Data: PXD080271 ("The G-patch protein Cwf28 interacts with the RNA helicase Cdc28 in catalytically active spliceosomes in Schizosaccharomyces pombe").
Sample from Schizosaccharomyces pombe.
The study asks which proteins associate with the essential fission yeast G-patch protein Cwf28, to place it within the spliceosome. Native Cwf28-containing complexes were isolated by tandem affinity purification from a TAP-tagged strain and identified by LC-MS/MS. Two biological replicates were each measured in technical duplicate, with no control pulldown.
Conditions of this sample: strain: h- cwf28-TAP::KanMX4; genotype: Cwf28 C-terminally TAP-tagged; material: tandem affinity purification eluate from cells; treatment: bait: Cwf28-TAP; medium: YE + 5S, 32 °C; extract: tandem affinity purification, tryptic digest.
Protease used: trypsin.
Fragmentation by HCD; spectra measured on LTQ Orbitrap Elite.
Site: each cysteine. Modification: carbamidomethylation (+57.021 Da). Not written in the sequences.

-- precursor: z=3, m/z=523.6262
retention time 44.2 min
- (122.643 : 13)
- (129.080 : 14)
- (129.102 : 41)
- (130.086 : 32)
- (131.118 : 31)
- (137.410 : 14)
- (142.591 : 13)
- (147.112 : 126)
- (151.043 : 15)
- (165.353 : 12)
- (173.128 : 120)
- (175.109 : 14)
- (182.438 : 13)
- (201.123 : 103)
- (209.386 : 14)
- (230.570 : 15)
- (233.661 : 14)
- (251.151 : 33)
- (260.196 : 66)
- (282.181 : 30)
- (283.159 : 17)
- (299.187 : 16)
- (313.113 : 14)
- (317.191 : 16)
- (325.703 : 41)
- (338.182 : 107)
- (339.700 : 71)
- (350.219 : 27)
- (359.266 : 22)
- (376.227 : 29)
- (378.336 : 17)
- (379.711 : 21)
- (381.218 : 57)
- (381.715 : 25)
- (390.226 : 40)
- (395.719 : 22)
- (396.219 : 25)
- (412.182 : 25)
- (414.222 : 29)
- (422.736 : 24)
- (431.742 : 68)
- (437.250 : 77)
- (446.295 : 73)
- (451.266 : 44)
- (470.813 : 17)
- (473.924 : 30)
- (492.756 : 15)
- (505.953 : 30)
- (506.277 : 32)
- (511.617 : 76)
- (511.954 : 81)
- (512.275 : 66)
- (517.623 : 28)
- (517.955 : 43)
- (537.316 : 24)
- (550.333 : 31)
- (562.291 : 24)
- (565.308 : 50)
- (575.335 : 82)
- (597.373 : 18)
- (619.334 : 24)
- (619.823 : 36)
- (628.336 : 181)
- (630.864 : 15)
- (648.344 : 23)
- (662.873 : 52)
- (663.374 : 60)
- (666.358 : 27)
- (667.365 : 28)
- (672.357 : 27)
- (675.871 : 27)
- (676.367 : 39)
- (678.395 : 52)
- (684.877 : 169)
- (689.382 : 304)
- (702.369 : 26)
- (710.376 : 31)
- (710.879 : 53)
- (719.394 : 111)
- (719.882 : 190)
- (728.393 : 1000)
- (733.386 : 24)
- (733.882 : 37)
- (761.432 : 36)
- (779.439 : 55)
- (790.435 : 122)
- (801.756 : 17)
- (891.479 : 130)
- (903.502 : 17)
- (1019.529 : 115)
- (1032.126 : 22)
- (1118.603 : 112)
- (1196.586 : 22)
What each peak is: 147.112 = y1, 260.196 = y2, 359.266 = y3, 446.295 = y4, 575.335 = y5, 689.382 = y6, 790.435 = y7, 395.719 = y7++, 891.479 = y8, 1019.529 = y9, 1118.603 = y10, 628.336 = y11++, 684.877 = y12++, 728.393 = y13++, 201.123 = b2, 451.266 = b4, 550.333 = b5, 678.395 = b6, 339.700 = b6++, 779.439 = b7, 390.226 = b7++, 562.291 = b10++, 129.102 = y1-H2O, 130.086 = y1-NH3, 672.357 = y6-NH3, 619.334 = y11-H2O++, 619.823 = y11-NH3++, 675.871 = y12-H2O++, 676.367 = y12-NH3++, 719.394 = y13-H2O++, 719.882 = y13-NH3++, 761.432 = b7-H2O, 381.218 = b7-H2O++, 381.715 = b7-NH3++, 431.742 = b8-H2O++, 173.128 = a2, 517.623 = prec-H2O+++, 517.955 = prec-NH3+++, 251.151 = int(LH), 338.182 = int(SLH), 350.219 = int(LHV), 437.250 = int(SLHV)
Assignment: ISLHVQTTNESVIK (prob. 0.99)
Precursor mass error: -0.1 ppm; Bond coverage: 13 of 13; Organism: Schizosaccharomyces pombe